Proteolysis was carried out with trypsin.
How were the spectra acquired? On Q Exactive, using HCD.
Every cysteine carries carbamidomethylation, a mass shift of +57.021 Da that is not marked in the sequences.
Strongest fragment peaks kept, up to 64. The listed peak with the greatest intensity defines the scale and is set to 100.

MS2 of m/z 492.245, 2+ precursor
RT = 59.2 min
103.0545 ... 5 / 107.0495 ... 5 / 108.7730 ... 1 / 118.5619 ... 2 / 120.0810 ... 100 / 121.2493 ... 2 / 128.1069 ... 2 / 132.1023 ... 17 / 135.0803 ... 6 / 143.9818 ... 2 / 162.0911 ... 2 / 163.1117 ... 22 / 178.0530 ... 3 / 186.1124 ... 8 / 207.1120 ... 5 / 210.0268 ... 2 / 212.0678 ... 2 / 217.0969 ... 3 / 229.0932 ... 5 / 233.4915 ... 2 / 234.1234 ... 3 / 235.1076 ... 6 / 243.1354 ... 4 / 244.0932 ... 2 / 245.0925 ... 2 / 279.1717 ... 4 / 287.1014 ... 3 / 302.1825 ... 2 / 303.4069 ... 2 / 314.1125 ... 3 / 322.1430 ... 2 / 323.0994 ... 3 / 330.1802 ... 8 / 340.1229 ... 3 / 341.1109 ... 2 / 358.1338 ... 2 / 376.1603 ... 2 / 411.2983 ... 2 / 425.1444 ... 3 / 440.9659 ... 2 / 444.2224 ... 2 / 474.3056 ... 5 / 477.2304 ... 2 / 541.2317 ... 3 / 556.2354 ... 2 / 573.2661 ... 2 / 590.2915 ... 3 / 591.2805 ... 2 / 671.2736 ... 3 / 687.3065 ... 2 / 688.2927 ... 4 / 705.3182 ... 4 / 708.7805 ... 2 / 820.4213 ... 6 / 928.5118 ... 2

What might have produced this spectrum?
#1 FSLENNFL (very strong)

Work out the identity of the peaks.
| m/z | ion |
|---|---|
| 120.08 | imm F |
| 132.10 | y1 |
| 207.11 | a2 |
| 217.10 | b2-H2O |
| 229.09 | int. NN |
| 235.11 | b2 |
| 243.14 | int. LE |
| 244.09 | int. EN |
| 279.17 | y2 |
| 330.18 | b3-H2O |
| 340.12 | int. ENN-H2O |
| 358.13 | int. ENN |
| 376.16 | int. NNF |
| 477.23 | b4 |
| 573.27 | b5-H2O |
| 591.28 | b5 |
| 687.31 | b6-H2O |
| 688.29 | b6-NH3 |
| 705.32 | b6 |

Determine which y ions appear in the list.
y1 and y2.

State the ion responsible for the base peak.
The ion observed at m/z 120.0810 is imm F. It represents the immonium ion of phenylalanine.

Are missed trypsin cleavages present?
No site was missed.

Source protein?
Signal transducer and activator of transcription 1-alpha/beta (STAT1, P42224), residues 71 to 78.